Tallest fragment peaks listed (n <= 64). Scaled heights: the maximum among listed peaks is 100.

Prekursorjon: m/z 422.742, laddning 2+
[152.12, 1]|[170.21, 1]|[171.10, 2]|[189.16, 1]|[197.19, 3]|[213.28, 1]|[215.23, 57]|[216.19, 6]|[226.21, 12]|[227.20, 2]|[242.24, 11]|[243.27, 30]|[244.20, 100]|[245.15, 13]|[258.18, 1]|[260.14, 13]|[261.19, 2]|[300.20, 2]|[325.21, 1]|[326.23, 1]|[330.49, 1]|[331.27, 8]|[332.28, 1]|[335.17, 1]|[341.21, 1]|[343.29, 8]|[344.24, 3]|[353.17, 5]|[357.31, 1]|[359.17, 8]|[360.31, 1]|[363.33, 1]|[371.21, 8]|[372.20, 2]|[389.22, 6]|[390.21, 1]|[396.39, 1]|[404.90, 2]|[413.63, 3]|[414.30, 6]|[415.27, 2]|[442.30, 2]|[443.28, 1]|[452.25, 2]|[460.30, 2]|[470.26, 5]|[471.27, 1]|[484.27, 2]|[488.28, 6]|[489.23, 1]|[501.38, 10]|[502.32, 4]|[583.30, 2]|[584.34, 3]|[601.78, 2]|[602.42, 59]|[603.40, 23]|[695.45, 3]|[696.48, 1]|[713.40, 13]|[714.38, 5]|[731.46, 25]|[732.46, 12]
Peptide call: LETSAVPK - 0.99
Calculated monoisotopic mass: 843.4702 Da; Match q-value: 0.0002; Observed mass: 843.469 Da; Order not fixed by the main ion series: S4-A5, P7-K8
Ion assignments: 215.23 = a2; 226.21 = y2-18; 242.24 = y5-18^2+; 243.27 = b2; 244.20 = y2; 343.29 = y3; 344.24 = b3; 501.38 = y5; 502.32 = b5; 602.42 = y6; 603.40 = y6 isotope; 713.40 = y7-18; 731.46 = y7; 732.46 = y7 isotope

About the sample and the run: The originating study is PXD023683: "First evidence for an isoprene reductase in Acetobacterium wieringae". The sample: organism: enrichment culture (Acetobacterium wieringae and Comamonas sp.); material: cells; medium: H2/bicarbonate minimal medium; treatment: no isoprene; time: 10 days. For digestion, trypsin was used. Mass spectrometer: Orbitrap Fusion Lumos. Fragmentation method: HCD. MS2 resolution: low (0.5 m/z tolerance).